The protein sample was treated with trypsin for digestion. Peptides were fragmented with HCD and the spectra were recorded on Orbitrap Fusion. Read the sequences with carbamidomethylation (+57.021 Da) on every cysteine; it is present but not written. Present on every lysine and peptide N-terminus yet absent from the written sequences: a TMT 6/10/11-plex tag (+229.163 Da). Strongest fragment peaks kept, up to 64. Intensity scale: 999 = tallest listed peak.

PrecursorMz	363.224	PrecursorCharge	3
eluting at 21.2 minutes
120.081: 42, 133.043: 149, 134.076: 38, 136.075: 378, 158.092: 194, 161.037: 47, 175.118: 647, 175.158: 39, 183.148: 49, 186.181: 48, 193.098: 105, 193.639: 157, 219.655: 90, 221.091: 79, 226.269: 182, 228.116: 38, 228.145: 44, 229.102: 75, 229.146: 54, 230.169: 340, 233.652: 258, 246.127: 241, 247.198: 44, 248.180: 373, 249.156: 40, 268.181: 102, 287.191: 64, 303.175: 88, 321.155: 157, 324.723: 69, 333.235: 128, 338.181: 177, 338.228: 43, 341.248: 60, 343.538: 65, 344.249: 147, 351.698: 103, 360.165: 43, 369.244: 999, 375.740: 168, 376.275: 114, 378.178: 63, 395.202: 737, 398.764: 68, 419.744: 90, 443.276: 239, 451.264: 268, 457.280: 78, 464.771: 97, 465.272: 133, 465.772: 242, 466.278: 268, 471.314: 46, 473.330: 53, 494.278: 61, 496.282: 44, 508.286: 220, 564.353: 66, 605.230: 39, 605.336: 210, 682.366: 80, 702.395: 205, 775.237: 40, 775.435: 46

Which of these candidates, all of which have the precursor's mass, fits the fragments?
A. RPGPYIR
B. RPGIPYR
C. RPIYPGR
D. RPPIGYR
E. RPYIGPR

Option D, RPPIGYR.

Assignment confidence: near certain
Matched peaks: 136.08 -> Imm-Y | 158.09 -> y1-17 | 175.12 -> y1 | 193.10 -> int(GY-28) | 193.64 -> b1^2+ | 221.09 -> int(GY) | 230.17 -> cleaved tag | 233.65 -> b2-17^2+ | 303.18 -> y5^2+ | 321.16 -> y2-17 | 338.18 -> y2 | 338.23 -> b4-18^2+ | 351.70 -> y6^2+ | 375.74 -> b5^2+ | 378.18 -> y3-17 | 395.20 -> y3 | 457.28 -> b6^2+ | 508.29 -> y4 | 605.34 -> y5 | 702.40 -> y6